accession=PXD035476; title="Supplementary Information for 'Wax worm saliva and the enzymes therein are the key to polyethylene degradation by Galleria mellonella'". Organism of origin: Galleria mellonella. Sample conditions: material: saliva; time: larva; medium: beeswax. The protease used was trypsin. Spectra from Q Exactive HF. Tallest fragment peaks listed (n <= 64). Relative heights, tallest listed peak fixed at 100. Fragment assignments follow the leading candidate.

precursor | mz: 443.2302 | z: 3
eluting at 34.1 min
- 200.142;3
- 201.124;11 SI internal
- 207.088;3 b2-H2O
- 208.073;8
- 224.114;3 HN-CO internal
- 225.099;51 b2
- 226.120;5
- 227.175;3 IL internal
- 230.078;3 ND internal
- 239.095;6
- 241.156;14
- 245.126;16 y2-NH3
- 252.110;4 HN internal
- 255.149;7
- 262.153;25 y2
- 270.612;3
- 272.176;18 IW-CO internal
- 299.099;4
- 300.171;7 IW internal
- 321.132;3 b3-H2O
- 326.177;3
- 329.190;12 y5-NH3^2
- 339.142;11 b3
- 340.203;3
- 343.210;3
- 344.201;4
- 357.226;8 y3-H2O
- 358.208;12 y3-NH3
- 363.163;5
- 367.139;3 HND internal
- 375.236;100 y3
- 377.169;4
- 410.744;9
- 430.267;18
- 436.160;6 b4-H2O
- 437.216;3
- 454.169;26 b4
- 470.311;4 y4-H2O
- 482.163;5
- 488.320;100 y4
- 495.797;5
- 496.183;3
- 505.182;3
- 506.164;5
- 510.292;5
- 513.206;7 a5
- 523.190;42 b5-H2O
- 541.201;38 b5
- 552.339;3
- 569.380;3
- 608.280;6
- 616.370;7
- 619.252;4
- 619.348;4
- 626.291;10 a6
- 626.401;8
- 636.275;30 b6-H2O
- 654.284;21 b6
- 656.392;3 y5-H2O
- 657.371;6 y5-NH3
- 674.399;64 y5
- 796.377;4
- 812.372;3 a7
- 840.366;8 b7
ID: SHNDSIWILSR
Reliability: 99%
Lower-ranked matches: none in contention
Chemical formula: C58H90N18O18
Cleavages seen: 8 of 10
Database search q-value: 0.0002
Protein match: Bilin-binding protein (LOC113519734, Q24996)
Protein's organism: Galleria mellonella
Measured neutral mass: 1326.669 Da